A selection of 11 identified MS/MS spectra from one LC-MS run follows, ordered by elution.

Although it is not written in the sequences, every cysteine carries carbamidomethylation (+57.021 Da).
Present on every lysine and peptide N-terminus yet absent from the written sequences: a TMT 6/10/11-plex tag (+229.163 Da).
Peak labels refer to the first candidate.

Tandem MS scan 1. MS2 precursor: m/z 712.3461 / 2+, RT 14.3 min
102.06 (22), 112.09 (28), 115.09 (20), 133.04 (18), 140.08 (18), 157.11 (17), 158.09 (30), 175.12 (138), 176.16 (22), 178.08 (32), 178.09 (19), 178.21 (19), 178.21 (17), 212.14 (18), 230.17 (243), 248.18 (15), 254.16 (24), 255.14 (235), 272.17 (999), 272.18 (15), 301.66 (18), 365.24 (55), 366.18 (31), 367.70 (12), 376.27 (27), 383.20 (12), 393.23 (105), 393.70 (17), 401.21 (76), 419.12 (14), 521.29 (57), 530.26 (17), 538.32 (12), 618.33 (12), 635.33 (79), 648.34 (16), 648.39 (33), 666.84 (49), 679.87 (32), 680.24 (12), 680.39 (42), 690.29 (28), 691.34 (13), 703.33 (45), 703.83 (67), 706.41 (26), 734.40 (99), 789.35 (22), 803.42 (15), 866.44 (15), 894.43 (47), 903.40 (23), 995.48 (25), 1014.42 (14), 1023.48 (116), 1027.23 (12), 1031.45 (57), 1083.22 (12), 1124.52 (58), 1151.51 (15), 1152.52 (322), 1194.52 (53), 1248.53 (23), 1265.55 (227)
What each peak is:
E immonium	102.06
R-NH3 immonium	112.09
C(cam) immonium	133.04
y1-H2O	157.11
y1-NH3	158.09
y1	175.12
intact tag	230.17
y2-H2O	254.16
y2-NH3	255.14
y2	272.17
a1	365.24
y3-H2O	383.20
b1	393.23
y3	401.21
internal CEE	419.12
b2	521.29
y4	530.26
b3	635.33
y5	690.29
parent-H2O^2+	703.33
parent-NH3^2+	703.83
a4	706.41
b4	734.40
y6	789.35
a5	866.44
b5	894.43
y7	903.40
a6	995.48
y8-NH3	1014.42
b6	1023.48
y8	1031.45
a7	1124.52
b7	1152.52
Likeliest peptide: YQNVCEEPR
Certainty: 0.99
Calculated mass: 1422.6765 Da

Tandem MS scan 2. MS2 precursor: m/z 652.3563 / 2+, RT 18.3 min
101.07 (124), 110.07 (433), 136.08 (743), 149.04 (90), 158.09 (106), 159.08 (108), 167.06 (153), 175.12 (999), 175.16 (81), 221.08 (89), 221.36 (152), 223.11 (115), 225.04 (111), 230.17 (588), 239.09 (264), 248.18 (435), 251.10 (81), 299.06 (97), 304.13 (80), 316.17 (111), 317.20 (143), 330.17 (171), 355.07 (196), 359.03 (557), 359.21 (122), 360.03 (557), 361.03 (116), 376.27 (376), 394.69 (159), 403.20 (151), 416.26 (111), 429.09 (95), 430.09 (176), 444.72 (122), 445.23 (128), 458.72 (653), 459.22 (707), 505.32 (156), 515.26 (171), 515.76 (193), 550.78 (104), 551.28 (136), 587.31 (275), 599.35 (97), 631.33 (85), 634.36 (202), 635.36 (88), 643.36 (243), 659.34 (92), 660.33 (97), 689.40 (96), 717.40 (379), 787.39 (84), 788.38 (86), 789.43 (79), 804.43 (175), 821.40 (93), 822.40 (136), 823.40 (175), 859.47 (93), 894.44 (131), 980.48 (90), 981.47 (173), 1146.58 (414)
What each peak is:
y1-NH3	158.09
y1	175.12
intact tag	230.17
b1	317.20
y5	587.31
a5	689.40
b5	717.40
y7	787.39
b6	804.43
Likeliest peptide: SSLAESPVER
Certainty: 0.99
Calculated mass: 1302.6982 Da

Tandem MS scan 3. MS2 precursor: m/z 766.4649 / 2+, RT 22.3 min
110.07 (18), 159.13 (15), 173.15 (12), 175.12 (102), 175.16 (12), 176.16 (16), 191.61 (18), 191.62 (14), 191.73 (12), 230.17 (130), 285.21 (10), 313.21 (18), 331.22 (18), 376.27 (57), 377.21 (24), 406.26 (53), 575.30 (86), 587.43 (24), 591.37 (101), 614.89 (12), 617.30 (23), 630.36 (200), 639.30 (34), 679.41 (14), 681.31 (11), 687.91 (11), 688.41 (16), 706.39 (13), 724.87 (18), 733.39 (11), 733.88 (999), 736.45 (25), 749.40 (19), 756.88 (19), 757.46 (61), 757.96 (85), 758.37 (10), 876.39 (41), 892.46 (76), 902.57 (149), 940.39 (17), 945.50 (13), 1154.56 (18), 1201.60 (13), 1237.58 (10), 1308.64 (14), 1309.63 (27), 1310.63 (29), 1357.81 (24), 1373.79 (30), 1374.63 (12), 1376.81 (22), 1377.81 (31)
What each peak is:
y1	175.12
intact tag	230.17
b1	587.43
b8^2+	614.89
y6	630.36
b9^2+	679.41
parent-H2O^2+	757.46
parent-NH3^2+	757.96
b4	902.57
y9	945.50
b9	1357.81
Likeliest peptide: KISDGIGVER
Certainty: 0.90
Calculated mass: 1530.9135 Da
Species: Oceanidesulfovibrio marinus
Likely co-fragmented peptide: M[Oxidation]FDGEDSQK/2 at m/z 765.88, with y1 376.27, y3 591.37, b3 639.30, y4 706.39, y6 892.46, b6 940.39, y8 1154.56

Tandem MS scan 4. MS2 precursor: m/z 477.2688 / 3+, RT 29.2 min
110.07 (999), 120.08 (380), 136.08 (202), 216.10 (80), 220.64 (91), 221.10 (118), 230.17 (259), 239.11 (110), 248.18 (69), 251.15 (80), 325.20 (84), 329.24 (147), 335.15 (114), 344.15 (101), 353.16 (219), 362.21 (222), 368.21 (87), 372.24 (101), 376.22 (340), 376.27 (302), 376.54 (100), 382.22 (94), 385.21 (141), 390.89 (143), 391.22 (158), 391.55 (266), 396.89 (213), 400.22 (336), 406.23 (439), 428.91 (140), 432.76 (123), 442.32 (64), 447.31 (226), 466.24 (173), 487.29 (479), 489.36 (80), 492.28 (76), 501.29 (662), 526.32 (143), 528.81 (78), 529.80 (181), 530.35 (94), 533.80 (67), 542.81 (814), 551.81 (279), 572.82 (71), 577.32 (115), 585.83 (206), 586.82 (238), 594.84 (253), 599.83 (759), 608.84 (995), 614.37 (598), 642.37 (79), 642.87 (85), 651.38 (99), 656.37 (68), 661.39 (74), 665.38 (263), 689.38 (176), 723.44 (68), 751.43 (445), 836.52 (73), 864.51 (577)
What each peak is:
F immonium	120.08
Y immonium	136.08
intact tag	230.17
b2	372.24
y1	376.27
y2	447.31
b4	526.32
y3-CH4SO	530.35
y3-NH3	577.32
a5	661.39
b5	689.38
Likeliest peptide: AAPGYFM[Oxidation]AK
Certainty: 0.90
Calculated mass: 1428.7841 Da
Species: Oceanidesulfovibrio marinus

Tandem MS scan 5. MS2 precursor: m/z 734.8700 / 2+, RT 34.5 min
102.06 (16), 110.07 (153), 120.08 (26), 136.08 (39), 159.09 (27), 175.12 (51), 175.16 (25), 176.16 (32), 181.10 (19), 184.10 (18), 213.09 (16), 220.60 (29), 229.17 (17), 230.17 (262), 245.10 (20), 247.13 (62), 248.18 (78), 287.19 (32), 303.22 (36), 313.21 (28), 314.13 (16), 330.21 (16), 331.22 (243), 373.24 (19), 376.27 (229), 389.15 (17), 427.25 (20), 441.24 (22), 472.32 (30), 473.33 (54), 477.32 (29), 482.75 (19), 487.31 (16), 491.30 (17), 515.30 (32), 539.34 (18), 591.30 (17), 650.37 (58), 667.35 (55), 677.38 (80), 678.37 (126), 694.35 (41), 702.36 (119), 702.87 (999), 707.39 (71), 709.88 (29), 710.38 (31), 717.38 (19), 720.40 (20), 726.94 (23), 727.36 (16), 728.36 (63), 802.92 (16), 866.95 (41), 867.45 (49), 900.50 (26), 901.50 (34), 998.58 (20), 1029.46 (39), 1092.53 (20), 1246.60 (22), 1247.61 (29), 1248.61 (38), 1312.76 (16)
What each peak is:
W immonium	159.09
intact tag	230.17
y1	376.27
b2-CH4SO	427.25
y2	491.30
y3	677.38
parent-CH4SO^2+	702.87
b4-CH4SO	728.36
b6-CH4SO	1029.46
y6	1092.53
Likeliest peptide: M[Oxidation]NWDWDK
Certainty: 0.90
Calculated mass: 1467.7222 Da
Species: Oceanidesulfovibrio marinus

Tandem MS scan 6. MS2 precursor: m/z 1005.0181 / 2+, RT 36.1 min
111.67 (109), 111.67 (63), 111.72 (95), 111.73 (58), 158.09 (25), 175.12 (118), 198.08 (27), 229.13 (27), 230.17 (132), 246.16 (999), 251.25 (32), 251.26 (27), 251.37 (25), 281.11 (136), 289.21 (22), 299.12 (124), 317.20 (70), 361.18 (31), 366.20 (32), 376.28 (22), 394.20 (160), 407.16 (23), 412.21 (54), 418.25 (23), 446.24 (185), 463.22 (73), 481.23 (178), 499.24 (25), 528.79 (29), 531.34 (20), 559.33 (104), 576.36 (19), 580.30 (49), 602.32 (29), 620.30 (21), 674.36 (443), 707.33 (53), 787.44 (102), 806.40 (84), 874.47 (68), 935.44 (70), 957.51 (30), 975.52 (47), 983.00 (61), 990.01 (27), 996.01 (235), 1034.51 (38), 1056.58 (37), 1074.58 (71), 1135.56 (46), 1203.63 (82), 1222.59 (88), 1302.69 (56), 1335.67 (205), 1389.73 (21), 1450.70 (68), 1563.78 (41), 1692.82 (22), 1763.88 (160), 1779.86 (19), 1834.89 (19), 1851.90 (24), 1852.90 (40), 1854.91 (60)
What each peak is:
y1-NH3	158.09
y1	175.12
y2-NH3	229.13
intact tag	230.17
y2	246.16
a1	289.21
b1	317.20
y3	361.18
a2	418.25
b2	446.24
a3	531.34
b3	559.33
y6	620.30
b4	674.36
y7	707.33
b5	787.44
y8	806.40
b6	874.47
y9	935.44
b7-H2O	957.51
b7	975.52
parent-H2O^2+	996.01
y10	1034.51
b8-H2O	1056.58
b8	1074.58
y11	1135.56
b9	1203.63
y12	1222.59
b10	1302.69
y13	1335.67
b11	1389.73
y14	1450.70
y15	1563.78
y16	1692.82
b15	1763.88
Likeliest peptide: SEIDLSTVEVSSTADAR
Certainty: 0.99
Calculated mass: 2008.0163 Da
Species: Oceanidesulfovibrio marinus

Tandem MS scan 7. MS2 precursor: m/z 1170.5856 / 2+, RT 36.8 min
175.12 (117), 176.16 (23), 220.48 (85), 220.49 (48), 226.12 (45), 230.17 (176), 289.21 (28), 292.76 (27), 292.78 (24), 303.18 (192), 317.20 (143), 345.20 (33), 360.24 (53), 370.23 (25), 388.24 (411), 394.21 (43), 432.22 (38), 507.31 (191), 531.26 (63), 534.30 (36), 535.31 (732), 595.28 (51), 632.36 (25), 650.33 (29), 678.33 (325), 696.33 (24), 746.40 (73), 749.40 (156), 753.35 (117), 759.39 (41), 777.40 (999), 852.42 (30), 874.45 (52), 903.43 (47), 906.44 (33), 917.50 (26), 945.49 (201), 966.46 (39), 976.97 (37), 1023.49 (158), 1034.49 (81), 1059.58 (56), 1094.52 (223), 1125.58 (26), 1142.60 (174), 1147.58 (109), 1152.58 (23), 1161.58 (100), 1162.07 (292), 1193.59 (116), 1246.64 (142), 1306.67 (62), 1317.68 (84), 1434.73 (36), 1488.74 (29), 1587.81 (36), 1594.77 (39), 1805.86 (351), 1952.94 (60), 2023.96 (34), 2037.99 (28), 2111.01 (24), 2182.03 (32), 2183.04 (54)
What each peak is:
y1	175.12
intact tag	230.17
a1	289.21
y3	303.18
b1	317.20
a2	360.24
b2-H2O	370.23
b2	388.24
y4	432.22
a3	507.31
b3	535.31
y5	595.28
b4	632.36
y6	696.33
b5	746.40
y7	753.35
y8	852.42
y17^2+	903.43
b6	906.44
y9	966.46
y18^2+	976.97
y10	1023.49
b7	1034.49
y11	1094.52
b8	1147.58
parent-H2O^2+	1161.58
parent-NH3^2+	1162.07
y12	1193.59
b9	1246.64
y13	1306.67
b10	1317.68
y14	1434.73
b12	1488.74
b13	1587.81
y15	1594.77
y17	1805.86
y18	1952.94
y19	2023.96
b17	2037.99
Likeliest peptide: SAFPNCQLVAGNVGTYEGAR
Certainty: 0.99
Calculated mass: 2339.1531 Da
Species: Oceanidesulfovibrio marinus

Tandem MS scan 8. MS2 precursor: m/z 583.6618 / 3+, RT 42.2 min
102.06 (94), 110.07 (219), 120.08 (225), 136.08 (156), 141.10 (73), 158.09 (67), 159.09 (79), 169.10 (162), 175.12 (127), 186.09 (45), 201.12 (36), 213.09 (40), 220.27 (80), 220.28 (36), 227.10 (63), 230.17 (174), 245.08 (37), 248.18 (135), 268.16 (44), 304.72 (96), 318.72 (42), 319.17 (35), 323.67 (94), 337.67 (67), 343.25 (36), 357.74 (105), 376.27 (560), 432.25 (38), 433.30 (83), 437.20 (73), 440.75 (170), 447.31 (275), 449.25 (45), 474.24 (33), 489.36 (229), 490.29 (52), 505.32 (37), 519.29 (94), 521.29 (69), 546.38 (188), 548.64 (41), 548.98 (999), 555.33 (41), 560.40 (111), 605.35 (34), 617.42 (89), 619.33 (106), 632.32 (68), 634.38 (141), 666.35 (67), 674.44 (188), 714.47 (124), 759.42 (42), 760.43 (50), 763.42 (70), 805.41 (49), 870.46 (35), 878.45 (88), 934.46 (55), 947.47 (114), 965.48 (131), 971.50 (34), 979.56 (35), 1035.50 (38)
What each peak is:
E immonium	102.06
W immonium	159.09
intact tag	230.17
internal PAV	268.16
y5^2+	357.74
y1	376.27
y2	447.31
b2	490.29
y3	546.38
b3-CH4SO	555.33
y4	617.42
b3	619.33
y5	714.47
b4	805.41
b5-CH4SO	870.46
b5	934.46
b6-CH4SO	971.50
b6	1035.50
Likeliest peptide: M[Oxidation]LEWETPAVAK
Certainty: 0.99
Calculated mass: 1747.9584 Da
Species: Oceanidesulfovibrio marinus

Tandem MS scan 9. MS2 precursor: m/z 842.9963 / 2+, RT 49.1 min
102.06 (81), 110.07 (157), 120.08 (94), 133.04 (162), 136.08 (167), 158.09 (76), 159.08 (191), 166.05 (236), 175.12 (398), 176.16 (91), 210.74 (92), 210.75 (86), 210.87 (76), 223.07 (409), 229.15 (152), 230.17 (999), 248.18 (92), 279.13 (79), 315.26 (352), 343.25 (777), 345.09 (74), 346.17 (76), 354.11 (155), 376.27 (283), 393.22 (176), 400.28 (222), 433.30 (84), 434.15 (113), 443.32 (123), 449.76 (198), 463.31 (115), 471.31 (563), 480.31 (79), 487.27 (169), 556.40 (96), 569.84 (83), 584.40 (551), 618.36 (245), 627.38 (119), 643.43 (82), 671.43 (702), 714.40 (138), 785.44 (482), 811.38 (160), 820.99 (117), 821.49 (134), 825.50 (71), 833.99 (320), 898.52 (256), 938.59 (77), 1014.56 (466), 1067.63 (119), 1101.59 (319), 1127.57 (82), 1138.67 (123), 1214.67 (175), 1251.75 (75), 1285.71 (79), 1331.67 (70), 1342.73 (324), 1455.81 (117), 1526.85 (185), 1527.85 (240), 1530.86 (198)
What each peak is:
E immonium	102.06
y1-NH3	158.09
y1	175.12
intact tag	230.17
a1	315.26
b1	343.25
y3-NH3	346.17
b2	400.28
a3	443.32
b3	471.31
a4	556.40
b4	584.40
y6	618.36
a5	643.43
b5	671.43
b7	825.50
parent-H2O^2+	833.99
b8	938.59
y10	1014.56
b9	1067.63
y11	1101.59
b10	1138.67
y12	1214.67
b11	1251.75
y13	1285.71
y14	1342.73
Likeliest peptide: LGALSPGLEALATSR
Certainty: 0.99
Calculated mass: 1683.9722 Da
Species: Oceanidesulfovibrio marinus

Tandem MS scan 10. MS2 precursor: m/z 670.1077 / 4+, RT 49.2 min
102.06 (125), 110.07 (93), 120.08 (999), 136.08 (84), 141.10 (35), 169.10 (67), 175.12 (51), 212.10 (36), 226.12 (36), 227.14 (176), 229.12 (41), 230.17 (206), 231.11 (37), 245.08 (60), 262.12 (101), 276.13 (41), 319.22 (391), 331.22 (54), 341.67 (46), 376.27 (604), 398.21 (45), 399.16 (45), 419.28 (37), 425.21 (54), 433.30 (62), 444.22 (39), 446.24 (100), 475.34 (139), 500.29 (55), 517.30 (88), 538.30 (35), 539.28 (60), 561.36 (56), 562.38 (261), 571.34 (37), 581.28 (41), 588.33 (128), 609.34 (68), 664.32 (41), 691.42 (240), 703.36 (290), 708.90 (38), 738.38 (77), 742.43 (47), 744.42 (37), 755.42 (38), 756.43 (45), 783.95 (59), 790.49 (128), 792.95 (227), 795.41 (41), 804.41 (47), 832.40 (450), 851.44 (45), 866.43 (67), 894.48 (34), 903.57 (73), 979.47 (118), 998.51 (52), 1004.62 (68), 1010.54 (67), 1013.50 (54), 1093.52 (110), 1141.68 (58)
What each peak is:
E immonium	102.06
H immonium	110.07
F immonium	120.08
internal PA-CO	141.10
internal PA	169.10
internal NP	212.10
internal VE	229.12
intact tag	230.17
internal DE	245.08
internal FN	262.12
internal FQ	276.13
b1	331.22
y1	376.27
internal PAFQ	444.22
y2	475.34
b2	517.30
y3	562.38
y8^2+	571.34
internal PAFQH	581.28
b3	588.33
y4	691.42
b4	703.36
y10^2+	708.90
y11^2+	744.42
y12-H2O^2+	783.95
y5	790.49
y12^2+	792.95
a5	804.41
b5	832.40
y6	903.57
b6	979.47
y7	1004.62
b7	1093.52
y8	1141.68
Likeliest peptide: TWADEFNPAFQHTLVESVK
Certainty: 0.99
Calculated mass: 2676.3953 Da

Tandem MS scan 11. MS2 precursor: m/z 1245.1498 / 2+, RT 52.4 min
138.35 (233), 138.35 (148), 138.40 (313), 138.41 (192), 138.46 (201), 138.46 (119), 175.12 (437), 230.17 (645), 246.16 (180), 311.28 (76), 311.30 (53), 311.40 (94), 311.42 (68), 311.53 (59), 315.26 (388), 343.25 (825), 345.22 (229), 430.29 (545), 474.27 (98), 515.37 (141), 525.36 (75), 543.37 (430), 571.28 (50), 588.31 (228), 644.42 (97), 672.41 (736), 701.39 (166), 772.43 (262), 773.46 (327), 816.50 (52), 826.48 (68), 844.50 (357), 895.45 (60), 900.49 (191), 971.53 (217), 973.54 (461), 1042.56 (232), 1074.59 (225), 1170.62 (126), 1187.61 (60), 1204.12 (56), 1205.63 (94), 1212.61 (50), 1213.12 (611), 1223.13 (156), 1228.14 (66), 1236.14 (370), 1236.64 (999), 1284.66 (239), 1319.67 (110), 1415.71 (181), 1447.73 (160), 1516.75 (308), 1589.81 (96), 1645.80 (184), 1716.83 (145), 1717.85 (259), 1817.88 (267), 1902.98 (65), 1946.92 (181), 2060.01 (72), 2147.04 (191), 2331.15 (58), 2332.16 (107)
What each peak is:
y1	175.12
intact tag	230.17
y2	246.16
a1	315.26
b1	343.25
y3	345.22
b2	430.29
y4	474.27
a3	515.37
b3-H2O	525.36
b3	543.37
y5-NH3	571.28
y5	588.31
a4	644.42
b4	672.41
y6	701.39
y7	772.43
b5	773.46
a6	816.50
b6-H2O	826.48
b6	844.50
y8	900.49
y9	971.53
b7	973.54
y10	1042.56
b8	1074.59
y11	1170.62
b9-H2O	1187.61
b9	1205.63
parent-H2O^2+	1236.14
parent-NH3^2+	1236.64
y12	1284.66
b10	1319.67
y13	1415.71
b11	1447.73
y14	1516.75
b13	1589.81
y15	1645.80
y16	1716.83
y16 iso1	1717.85
y17	1817.88
y18	1946.92
y19	2060.01
y20	2147.04
Likeliest peptide: ISIETAETMNQAAQALNEVAR
Certainty: 0.99
Calculated mass: 2488.2794 Da

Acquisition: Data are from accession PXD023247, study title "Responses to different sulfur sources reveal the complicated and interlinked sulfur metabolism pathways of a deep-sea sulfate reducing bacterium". The origin of the sample is Oceanidesulfovibrio marinus. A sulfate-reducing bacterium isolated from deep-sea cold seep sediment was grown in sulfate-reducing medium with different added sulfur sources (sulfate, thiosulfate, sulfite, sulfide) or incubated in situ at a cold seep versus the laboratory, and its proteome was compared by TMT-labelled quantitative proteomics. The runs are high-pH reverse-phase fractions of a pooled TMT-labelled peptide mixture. Digest: trypsin. Mass spectrometer Q Exactive Plus, fragmentation HCD.